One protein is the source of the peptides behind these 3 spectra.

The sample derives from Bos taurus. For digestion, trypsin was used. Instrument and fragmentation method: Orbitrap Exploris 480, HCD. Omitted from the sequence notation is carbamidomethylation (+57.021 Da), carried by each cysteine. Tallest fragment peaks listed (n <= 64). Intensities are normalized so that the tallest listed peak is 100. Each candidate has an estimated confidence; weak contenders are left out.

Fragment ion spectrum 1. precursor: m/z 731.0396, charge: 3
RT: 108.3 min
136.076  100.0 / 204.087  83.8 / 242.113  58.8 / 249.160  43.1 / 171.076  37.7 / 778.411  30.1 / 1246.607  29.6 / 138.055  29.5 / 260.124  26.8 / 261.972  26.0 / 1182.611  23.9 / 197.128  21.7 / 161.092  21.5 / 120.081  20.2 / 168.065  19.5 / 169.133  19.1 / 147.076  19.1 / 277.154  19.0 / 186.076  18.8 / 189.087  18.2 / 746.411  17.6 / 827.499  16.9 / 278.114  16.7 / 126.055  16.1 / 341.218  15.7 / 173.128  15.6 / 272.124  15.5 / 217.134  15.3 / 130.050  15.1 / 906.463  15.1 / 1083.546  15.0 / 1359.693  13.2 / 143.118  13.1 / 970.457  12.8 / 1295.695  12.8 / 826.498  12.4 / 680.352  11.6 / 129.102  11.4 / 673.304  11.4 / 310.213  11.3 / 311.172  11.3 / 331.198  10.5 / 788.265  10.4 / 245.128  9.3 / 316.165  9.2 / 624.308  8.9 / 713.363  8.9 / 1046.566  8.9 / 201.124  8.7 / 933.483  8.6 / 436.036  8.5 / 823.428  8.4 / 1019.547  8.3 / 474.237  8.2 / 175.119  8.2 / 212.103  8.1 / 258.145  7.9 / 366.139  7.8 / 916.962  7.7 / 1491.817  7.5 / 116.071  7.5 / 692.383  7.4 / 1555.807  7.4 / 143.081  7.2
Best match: TSAVYNPVIYIM(+15.99)MNKQFR
Estimated probability: 90%
Alternatives: TSAVYNPVIYIMM(+15.99)NKQFR, probability 5%
The doubt is over which residue is modified.
Peaks accounted for for the first candidate: immonium F = 120.08, immonium Y = 136.08, a2+ = 161.09, b2-H2O+ = 171.08, y1+ = 175.12, b2+ = 189.09, b3-H2O+ = 242.11, SAV internal = 258.15, b3+ = 260.12, PVI internal = 310.21, NPV internal = 311.17, VYNP internal = 474.24, y10++ = 680.35, y5+ = 692.38, y12-CH4SO++ = 746.41, y12++ = 778.41, y6+ = 823.43, y7-CH4SO+ = 906.46, y14++ = 916.96, y7+ = 970.46, y8-CH4SO+ = 1019.55, y8+ = 1083.55, y9-CH4SO+ = 1182.61, y9+ = 1246.61, y10-CH4SO+ = 1295.70, y10+ = 1359.69, y12-CH4SO+ = 1491.82, y12+ = 1555.81

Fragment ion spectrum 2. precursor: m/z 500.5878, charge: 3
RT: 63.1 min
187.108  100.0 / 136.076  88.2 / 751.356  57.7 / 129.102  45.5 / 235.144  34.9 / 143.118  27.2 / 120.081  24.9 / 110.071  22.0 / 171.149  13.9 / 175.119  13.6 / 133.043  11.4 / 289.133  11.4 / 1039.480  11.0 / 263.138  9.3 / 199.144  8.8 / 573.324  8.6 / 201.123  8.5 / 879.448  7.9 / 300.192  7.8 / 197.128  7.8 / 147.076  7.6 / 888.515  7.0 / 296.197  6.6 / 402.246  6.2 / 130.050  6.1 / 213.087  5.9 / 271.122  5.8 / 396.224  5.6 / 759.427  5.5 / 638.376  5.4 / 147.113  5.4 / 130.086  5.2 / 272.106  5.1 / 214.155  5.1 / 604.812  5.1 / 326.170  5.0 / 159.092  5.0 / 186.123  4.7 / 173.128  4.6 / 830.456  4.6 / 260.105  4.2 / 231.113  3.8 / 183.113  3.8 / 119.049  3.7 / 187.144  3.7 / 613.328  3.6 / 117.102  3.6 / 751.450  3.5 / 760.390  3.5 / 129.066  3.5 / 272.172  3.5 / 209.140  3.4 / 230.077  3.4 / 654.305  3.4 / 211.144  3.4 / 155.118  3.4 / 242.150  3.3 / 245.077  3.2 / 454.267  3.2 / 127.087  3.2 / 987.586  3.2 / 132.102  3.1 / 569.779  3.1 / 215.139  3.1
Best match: YVVVCKPMSNFR
Estimated probability: 99%
Alternatives: none found
Peaks accounted for: immonium F = 120.08, immonium C(cam) = 133.04, immonium Y = 136.08, y1+ = 175.12, a2+ = 235.14, b2+ = 263.14, y9++ = 569.78, y5+ = 654.31, y6+ = 751.36, y7+ = 879.45, y8+ = 1039.48

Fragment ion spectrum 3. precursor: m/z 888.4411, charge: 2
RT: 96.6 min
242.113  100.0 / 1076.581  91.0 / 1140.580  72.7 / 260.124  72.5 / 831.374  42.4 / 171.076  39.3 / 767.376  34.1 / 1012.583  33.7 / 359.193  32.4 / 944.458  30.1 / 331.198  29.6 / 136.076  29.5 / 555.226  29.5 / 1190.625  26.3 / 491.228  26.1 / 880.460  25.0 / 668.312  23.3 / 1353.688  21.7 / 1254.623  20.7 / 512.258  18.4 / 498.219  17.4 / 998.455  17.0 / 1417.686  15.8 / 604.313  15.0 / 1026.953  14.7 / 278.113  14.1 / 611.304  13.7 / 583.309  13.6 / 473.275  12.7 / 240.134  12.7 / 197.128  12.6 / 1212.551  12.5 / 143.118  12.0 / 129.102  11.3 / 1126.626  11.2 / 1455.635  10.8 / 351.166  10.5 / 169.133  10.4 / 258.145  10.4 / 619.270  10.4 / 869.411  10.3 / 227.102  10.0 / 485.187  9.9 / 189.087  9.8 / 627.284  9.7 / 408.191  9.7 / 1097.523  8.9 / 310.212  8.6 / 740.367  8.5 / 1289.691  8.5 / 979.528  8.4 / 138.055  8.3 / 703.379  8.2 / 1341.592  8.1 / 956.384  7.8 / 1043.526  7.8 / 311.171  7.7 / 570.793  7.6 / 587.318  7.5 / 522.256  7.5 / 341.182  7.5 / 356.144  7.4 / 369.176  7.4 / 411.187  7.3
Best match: TSAVYNPVIYIM(+15.99)M(+15.99)NK
Estimated probability: 99%
Alternatives: none found
Peaks accounted for: y1-H2O+ = 129.10, immonium Y = 136.08, PV-CO internal = 169.13, b2-H2O+ = 171.08, b2+ = 189.09, PV internal = 197.13, SAV-H2O internal = 240.13, b3-H2O+ = 242.11, SAV internal = 258.15, b3+ = 260.12, YN internal = 278.11, PVI internal = 310.21, NPV internal = 311.17, a4+ = 331.20, b4-H2O+ = 341.18, b4+ = 359.19, y3+ = 408.19, PVIY internal = 473.28, y4-CH4SO+ = 491.23, b5+ = 522.26, y4+ = 555.23, y9++ = 570.79, y5-CH4SO+ = 604.31, b6-NH3+ = 619.27, y5+ = 668.31, y6-CH4SO+ = 767.38, y6+ = 831.37, y7-CH4SO+ = 880.46, y7+ = 944.46, y8-CH4SO+ = 979.53, y8+ = 1043.53, y9-CH4SO+ = 1076.58, y9+ = 1140.58, y10-CH4SO+ = 1190.63, y10+ = 1254.62, y11-CH4SO+ = 1353.69, y11+ = 1417.69

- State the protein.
  Rhodopsin (RHO, P02699).

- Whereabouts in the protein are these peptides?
  YVVVCKPMSNFR (136-147), TSAVYNPVIYIMMNK (297-311), TSAVYNPVIYIMMNKQFR (297-314).

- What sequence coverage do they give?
  9%, that is 30 of 348 residues.